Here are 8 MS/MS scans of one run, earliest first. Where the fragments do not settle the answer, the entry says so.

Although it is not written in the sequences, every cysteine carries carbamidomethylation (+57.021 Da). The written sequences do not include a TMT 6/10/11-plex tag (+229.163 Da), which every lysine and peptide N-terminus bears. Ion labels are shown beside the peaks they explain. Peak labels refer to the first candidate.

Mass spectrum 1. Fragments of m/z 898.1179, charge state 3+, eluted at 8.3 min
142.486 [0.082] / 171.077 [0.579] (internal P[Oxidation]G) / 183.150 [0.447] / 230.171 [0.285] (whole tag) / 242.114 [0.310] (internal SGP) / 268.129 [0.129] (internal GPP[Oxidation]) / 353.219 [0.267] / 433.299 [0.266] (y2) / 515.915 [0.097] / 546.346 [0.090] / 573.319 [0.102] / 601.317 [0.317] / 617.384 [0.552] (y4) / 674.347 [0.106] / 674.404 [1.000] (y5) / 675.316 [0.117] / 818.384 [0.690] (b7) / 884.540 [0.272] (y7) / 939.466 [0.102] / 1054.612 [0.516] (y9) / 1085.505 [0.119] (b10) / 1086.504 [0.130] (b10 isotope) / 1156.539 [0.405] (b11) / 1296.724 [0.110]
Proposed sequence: GESGNSGPP[Oxidation]GAP[Oxidation]GAP[Oxidation]GAP[Oxidation]GPIGPSGK, probability 35%

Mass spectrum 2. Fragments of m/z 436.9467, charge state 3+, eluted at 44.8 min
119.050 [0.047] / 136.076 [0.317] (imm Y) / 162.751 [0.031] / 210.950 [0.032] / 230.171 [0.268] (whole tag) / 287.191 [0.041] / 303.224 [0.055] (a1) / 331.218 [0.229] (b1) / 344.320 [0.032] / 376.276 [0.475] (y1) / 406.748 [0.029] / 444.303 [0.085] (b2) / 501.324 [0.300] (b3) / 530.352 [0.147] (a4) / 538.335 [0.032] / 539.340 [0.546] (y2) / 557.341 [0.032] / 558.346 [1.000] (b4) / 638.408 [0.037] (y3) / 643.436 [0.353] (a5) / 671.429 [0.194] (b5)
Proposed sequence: TLGGLVYK, probability 99%

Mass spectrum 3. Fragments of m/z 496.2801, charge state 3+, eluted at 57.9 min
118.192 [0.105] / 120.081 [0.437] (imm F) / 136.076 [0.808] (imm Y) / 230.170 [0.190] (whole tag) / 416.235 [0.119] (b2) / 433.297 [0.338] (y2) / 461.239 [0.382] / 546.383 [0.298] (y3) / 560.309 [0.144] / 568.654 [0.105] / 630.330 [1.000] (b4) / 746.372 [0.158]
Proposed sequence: GEVDFYLGK with an M+1 precursor, probability 98%

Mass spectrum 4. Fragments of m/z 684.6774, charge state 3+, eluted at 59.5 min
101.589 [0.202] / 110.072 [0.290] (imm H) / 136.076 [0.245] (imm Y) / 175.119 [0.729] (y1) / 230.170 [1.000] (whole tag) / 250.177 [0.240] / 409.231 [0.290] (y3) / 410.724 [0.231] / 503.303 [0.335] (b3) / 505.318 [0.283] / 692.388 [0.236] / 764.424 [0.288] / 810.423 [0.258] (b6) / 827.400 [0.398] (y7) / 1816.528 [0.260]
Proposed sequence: SSVYSGVTDVVMGMPHR with an M+1 precursor, probability 90%

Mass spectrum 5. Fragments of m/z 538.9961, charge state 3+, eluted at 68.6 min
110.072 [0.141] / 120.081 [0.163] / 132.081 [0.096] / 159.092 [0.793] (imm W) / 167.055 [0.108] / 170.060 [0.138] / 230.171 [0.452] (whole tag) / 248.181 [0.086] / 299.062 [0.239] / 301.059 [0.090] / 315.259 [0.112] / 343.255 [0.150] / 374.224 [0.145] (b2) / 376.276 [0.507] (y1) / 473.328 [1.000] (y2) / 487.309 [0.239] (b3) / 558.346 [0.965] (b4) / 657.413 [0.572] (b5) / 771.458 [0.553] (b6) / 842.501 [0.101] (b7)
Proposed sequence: GSIAVNALWPK with an M+1 precursor, probability 99%

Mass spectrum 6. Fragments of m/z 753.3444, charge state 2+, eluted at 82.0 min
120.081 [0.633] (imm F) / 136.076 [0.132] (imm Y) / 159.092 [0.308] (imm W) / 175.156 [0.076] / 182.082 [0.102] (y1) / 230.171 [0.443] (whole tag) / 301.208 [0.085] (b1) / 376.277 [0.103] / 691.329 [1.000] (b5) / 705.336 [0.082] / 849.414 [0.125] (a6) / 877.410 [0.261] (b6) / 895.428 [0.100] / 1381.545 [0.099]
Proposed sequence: AMGSDWFAQTY, probability 70%

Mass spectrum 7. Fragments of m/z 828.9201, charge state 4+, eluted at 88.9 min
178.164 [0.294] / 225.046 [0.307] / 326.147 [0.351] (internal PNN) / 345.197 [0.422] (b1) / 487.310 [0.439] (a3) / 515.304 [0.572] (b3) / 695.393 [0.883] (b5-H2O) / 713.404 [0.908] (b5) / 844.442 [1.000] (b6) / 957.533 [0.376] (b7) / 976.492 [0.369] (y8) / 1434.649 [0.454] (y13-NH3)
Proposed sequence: N[Deamidated]GLPTMIPIPNNNAALGTSTEMSQNDIIR, probability 60%

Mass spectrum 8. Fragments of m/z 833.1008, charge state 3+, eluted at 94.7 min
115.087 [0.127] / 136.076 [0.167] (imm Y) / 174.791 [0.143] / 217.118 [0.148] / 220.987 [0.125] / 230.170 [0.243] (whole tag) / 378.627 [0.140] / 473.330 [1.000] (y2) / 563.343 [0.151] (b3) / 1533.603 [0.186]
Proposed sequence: GYIWNYGALPQTWEDPK with an M+1 precursor, probability 60%

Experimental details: The sample was prepared from Danio rerio. Zebrafish were exposed for 21 days to the aromatase inhibitor fadrozole at 0, 0.1, 1 and 10 µg/L in a fish short-term reproduction assay to link aromatase inhibition with reproductive effects. Liver and gonad proteomes of each sex were quantified by TMT-6plex, with the dose groups and replicates pooled into one multiplexed run per tissue. Sample conditions: material: liver; time: 21 days exposure. The proteins had been digested by trypsin. Instrument of acquisition: Q Exactive.